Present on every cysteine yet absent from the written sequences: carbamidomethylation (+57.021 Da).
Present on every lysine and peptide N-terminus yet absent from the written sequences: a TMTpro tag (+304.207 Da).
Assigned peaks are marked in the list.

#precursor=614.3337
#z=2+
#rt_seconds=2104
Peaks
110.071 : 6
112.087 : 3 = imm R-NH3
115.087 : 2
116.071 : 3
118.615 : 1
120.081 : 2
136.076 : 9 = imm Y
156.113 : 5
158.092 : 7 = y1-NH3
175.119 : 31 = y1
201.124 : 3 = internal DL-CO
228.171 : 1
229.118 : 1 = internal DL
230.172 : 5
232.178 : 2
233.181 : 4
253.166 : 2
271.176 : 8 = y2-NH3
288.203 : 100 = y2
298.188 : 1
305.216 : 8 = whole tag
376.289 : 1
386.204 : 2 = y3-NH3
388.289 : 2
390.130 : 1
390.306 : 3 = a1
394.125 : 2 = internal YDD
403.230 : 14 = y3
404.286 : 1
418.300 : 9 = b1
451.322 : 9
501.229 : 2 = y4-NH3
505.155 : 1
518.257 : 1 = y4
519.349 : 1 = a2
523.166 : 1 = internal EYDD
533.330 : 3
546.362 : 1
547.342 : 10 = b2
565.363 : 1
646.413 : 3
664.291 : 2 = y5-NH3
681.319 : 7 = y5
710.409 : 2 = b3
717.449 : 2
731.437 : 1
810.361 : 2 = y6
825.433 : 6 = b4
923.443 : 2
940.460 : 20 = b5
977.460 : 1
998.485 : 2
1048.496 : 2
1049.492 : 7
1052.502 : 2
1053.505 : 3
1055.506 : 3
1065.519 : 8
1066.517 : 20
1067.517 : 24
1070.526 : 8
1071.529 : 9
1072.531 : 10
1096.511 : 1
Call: LEYDDLR (99%)
Formula: C48[13C]7H87N11[15N]2O18
Bond coverage: 6 of 6
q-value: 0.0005
Taxon: Homo sapiens
Stretches of unproven order: none

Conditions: The sample derives from Homo sapiens. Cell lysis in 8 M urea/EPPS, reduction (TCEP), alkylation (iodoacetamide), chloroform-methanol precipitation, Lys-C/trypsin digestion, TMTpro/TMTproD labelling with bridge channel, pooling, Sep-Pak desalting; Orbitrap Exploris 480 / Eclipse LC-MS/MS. Sample details: material: cells. Digested with trypsin. Fragment ions were generated by HCD.